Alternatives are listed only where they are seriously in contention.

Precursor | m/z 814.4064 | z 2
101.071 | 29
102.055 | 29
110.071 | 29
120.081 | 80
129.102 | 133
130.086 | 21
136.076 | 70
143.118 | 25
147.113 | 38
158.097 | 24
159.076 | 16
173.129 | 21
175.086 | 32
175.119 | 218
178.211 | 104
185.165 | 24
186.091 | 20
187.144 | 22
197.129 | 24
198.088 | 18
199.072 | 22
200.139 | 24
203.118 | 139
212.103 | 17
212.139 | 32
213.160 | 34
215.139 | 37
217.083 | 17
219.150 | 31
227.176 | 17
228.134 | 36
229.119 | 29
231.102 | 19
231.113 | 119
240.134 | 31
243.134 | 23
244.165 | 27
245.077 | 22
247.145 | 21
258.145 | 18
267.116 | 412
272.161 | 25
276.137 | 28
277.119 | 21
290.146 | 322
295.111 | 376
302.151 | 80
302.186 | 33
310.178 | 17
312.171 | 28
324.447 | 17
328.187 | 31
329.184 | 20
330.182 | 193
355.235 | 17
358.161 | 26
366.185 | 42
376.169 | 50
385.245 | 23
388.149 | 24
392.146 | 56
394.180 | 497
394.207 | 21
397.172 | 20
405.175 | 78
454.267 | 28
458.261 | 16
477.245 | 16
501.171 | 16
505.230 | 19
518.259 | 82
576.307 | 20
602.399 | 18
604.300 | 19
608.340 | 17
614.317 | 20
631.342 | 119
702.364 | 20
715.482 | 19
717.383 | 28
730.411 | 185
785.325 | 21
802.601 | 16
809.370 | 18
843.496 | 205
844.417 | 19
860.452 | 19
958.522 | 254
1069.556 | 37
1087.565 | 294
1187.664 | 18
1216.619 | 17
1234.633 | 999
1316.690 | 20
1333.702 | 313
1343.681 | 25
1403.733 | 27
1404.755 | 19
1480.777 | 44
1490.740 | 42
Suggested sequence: M[Oxidation]FVFEDIVLLDDR
Reliability: very strong, 99%
Calculated mass: 1626.7963 Da; Error: +1.2 ppm; Share of listed intensity explained: 75%; Backbone bonds with an ion: 12 of 12; Precursor neutral mass: 1626.798 Da; Residues whose order the peaks leave open: none
Peak annotations: 102.055 [imm E], 120.081 [imm F], 175.119 [y1], 185.165 [int. IV-CO], 213.160 [int. IV], 217.083 [int. ED-CO], 219.150 [int. FV-CO], 227.176 [int. LL], 229.119 [int. DI], 231.113 [b2-CH4SO], 245.077 [int. ED], 247.145 [int. FV], 267.116 [a2], 277.119 [int. FE], 290.146 [y2], 295.111 [b2], 328.187 [int. DIV], 330.182 [b3-CH4SO], 358.161 [int. EDI], 366.185 [a3], 376.169 [b3-H2O], 388.149 [y3-NH3], 392.146 [int. FED], 394.180 [b3], 394.207 [int. FVF], 405.175 [y3], 477.245 [b4-CH4SO], 505.230 [int. FEDI], 518.259 [y4], 614.317 [y5-NH3], 631.342 [y5], 730.411 [y6], 785.325 [b6], 843.496 [y7], 958.522 [y8], 1069.556 [y9-H2O], 1087.565 [y9], 1216.619 [y10-H2O], 1234.633 [y10], 1333.702 [y11], 1480.777 [y12]

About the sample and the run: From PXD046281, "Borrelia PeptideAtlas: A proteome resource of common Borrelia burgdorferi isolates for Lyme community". The material is from Borreliella burgdorferi. Sample details: run type: fraction series; strain: B31-5A4; extract: total proteome, high pH reversed-phase fractionation; fraction: fraction 14.